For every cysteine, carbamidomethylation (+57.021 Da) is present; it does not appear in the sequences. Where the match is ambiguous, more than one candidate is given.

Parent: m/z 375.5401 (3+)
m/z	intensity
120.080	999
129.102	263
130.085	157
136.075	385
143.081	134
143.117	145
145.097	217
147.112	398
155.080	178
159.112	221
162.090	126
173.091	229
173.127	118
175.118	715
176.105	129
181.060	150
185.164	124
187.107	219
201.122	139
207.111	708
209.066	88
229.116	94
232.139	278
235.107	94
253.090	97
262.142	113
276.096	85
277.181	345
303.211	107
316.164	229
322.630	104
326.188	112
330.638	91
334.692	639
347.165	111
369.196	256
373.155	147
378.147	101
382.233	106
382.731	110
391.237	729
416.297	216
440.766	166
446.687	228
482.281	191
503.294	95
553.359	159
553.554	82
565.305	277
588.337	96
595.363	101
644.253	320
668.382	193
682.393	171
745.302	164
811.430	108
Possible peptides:
1) EDVIDHLKR, very high
PTMs: none | Elemental formula: C48H81N15O16 | Calculated mass: 1123.5986 Da | Mass error: -0.1 ppm | Intensity explained: 29% | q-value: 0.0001 | From protein: Cortactin-binding protein-2 N-terminal domain-containing protein (C49H3.6, Q95QQ9) | Protein's organism: Caenorhabditis elegans
Matched peaks:
ion	m/z
y1	175.118
y4^2+	277.181
y2	303.211
y5-NH3^2+	326.188
y5^2+	334.692
y6-H2O^2+	382.233
y6-NH3^2+	382.731
y6^2+	391.237
y3	416.297
y7^2+	440.766
y4	553.359
y5	668.382

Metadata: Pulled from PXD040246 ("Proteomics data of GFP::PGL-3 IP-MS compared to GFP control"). The sample was obtained from Caenorhabditis elegans. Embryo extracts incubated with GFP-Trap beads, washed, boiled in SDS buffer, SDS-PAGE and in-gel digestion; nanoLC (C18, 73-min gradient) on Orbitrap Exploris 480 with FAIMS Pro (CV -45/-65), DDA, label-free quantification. Peptides were generated by digestion with trypsin. Recorded with HCD fragmentation (instrument: Orbitrap Exploris 480).